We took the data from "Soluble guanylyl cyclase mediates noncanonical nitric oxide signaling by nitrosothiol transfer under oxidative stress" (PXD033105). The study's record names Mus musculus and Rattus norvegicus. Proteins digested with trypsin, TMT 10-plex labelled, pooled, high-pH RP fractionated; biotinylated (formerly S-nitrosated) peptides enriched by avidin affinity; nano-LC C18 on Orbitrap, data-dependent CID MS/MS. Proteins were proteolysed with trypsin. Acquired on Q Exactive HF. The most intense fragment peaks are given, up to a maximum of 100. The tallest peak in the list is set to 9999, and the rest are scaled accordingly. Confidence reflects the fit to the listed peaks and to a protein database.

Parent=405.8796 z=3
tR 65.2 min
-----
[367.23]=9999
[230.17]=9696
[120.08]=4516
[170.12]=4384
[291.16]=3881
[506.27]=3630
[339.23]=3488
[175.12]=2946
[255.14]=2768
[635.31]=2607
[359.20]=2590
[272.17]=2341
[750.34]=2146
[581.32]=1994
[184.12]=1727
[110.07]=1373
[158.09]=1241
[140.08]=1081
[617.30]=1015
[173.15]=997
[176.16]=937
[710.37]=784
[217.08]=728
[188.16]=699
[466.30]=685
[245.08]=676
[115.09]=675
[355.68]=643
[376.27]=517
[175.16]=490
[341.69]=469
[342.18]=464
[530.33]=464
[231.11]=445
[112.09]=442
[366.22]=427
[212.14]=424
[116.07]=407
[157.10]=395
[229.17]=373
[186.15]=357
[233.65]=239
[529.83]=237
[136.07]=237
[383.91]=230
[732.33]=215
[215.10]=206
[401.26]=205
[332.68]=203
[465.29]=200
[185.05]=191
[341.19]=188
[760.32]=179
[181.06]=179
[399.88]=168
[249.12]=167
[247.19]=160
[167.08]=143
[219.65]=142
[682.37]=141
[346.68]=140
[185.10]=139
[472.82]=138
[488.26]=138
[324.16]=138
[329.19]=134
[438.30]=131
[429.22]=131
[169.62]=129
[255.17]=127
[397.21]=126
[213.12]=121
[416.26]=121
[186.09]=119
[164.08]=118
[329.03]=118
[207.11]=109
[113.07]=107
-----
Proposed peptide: [TMT6plex]-HVDEFSPR - 0.99
PTMs: a TMT 6/10/11-plex tag on the N-terminus
Molecular formula: C51[13C]4H83N14[15N]O16
Mass error: -6.3 ppm
Intensity explained: 78%
Backbone bonds with an ion: 7 of 7
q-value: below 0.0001
Observed mass: 1214.617 Da
Peak assignments: 110.07: Imm-H | 112.09: Imm-R-NH3 | 120.08: Imm-F | 158.09: y1-NH3 | 175.12: y1 | 184.12: b1++ | 215.10: internal VD | 217.08: internal DE-CO | 230.17: cleaved tag | 233.65: b2++ | 245.08: internal DE | 255.14: y2-NH3 | 272.17: y2 | 291.16: b3++ | 339.23: a1 | 341.19: y3-H2O | 342.18: y3-NH3 | 346.68: b4-H2O++ | 355.68: b4++ | 359.20: y3 | 367.23: b1 | 399.88: precursor-H2O+++ | 429.22: b5++ | 438.30: a2 | 466.30: b2 | 488.26: y4-H2O | 506.27: y4 | 581.32: b3 | 617.30: y5-H2O | 635.31: y5 | 682.37: a4 | 710.37: b4 | 732.33: y6-H2O | 750.34: y6